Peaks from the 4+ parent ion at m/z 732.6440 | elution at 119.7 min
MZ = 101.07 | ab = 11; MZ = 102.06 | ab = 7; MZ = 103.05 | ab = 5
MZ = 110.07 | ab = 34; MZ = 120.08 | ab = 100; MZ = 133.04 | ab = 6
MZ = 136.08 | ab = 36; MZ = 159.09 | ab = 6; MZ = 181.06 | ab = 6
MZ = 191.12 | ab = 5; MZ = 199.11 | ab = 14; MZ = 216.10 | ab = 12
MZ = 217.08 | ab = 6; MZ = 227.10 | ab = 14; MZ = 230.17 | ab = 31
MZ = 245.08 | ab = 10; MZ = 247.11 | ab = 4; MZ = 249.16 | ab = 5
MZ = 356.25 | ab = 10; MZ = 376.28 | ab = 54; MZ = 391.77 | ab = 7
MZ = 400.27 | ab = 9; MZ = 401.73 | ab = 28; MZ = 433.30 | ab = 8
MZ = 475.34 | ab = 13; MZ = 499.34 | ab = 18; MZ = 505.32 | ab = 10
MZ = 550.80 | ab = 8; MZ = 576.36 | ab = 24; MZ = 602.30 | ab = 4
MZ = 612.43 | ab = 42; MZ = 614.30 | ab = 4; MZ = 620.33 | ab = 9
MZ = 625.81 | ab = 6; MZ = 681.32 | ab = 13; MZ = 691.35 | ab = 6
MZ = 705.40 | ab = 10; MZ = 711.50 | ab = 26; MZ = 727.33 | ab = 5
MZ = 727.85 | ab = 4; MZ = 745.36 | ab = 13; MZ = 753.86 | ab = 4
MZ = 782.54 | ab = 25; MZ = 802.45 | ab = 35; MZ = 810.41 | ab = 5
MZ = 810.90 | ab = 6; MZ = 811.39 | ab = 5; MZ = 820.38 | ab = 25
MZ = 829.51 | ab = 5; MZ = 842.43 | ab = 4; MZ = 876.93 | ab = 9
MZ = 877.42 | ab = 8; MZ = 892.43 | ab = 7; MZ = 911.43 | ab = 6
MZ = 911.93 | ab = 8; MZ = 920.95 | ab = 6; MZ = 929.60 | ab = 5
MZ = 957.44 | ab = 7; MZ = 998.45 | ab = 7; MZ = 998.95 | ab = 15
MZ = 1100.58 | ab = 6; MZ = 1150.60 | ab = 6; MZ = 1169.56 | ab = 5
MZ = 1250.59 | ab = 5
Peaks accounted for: 376.28 [y1]; 475.34 [y2]; 1100.58 [y7]; 550.80 [y7^2]; 810.90 [y11^2]; 892.43 [y12^2]; 810.41 [y18^3]; 400.27 [b2]; 499.34 [b3]; 612.43 [b4]; 711.50 [b5]; 782.54 [b6]; 929.60 [b7]; 681.32 [y9-18^2]; 745.36 [y10-18^2]; 216.10 [internal SQ]; 217.08 [internal ED-28]; 245.08 [internal ED]; 101.07 [imm(Q)]; 102.06 [imm(E)]; 110.07 [imm(H)]; 120.08 [imm(F)]; 136.08 [imm(Y)]; 230.17 [cleaved tag]
Assignment: [+229.1629]-GLVLVAFSQYLQQC[+47.9847]PFEDHVK[+229.1629] (confidence 75%); none of these (confidence 25%)
Observed mass: 2926.547 Da

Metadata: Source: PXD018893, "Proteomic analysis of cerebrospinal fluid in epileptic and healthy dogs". Sample: Canis lupus familiaris. Experimental condition: material: cerebrospinal fluid. Proteins were subjected to digestion with trypsin. Instrument used: Q Exactive Plus.